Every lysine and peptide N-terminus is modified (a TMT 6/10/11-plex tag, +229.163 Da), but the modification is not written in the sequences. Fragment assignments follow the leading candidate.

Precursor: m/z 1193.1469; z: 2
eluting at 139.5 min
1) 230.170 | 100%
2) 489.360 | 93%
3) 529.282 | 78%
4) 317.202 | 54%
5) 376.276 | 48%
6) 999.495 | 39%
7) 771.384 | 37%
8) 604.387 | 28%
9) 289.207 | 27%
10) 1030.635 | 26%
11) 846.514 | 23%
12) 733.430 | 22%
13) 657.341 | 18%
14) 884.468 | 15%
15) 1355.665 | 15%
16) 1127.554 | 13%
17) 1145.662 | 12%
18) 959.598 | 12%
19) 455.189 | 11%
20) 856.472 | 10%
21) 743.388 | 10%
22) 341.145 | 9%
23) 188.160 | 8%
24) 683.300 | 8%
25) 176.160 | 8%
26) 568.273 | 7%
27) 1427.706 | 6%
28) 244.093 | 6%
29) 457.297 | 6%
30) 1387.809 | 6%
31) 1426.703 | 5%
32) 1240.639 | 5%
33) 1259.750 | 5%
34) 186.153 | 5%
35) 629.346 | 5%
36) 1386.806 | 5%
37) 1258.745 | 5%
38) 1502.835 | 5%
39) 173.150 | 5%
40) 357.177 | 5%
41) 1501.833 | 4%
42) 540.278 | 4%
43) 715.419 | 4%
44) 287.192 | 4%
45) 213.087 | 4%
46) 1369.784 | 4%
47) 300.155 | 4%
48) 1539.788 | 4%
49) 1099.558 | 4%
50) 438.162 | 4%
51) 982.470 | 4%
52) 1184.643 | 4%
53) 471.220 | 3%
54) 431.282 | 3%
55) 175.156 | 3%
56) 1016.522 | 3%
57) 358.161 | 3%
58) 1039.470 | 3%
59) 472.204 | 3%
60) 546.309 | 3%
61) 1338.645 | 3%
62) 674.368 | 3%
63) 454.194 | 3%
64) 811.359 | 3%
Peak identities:
- 376.276: y1 +K
- 489.360: y2 +L
- 604.387: y3 +D
- 733.430: y4 +E
- 846.514: y5 +L
- 959.598: y6 +L
- 1030.635: y7 +A
- 1145.662: y8 +D
- 1258.745: y9 +L
- 1386.806: y10 +Q
- 1501.833: y11 +D
- 317.202: b1 +S
- 529.282: b3 +PD
- 657.341: b4 +Q
- 771.384: b5 +N
- 884.468: b6 +I
- 999.495: b7 +D
- 1127.554: b8 +Q
- 1240.639: b9 +L
- 1355.665: b10 +D
- 1426.703: b11 +A
- 1539.788: b12 +L
- 715.419: y4-H2O
- 1369.784: y10-NH3
- 856.472: y13-NH3(2+)
- 982.470: b7-NH3
- 1338.645: b10-NH3
- 289.207: a1
- 629.346: a4
- 743.388: a5
- 1099.558: a8
- 1184.643: prec-NH3(2+)
- 213.087: internal-PD
- 244.093: internal-DQ
- 300.155: internal-LDA
- 341.145: internal-PDQ
- 357.177: internal-IDQ
- 358.161: internal-LED
- 455.189: internal-PDQN
- 471.220: internal-DQNI
- 472.204: internal-DQLD
- 568.273: internal-PDQNI
- 683.300: internal-PDQNID
- 230.170: tag ion
- 1259.750: y9 isotope
- 1387.809: y10 isotope
- 1427.706: b11 isotope
- 1502.835: y11 isotope
Proposed peptide: SPDQNIDQLDALLEDLK
ID confidence: confident, 99%
Mods: only the fixed ones
Formula: C98[13C]8H175N23[15N]2O36
Calculated monoisotopic mass: 2384.2841 Da
Intensity explained: 92%
Backbone bonds with an ion: 15 of 16
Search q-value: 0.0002
Neutral mass: 2384.279 Da
Residues whose order the peaks leave open: P2-D3

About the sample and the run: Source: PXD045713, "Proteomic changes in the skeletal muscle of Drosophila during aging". The biological source of the sample is Drosophila melanogaster. The sample was digested using trypsin. Mass spectrometer: Orbitrap Fusion. Fragmentation method: HCD.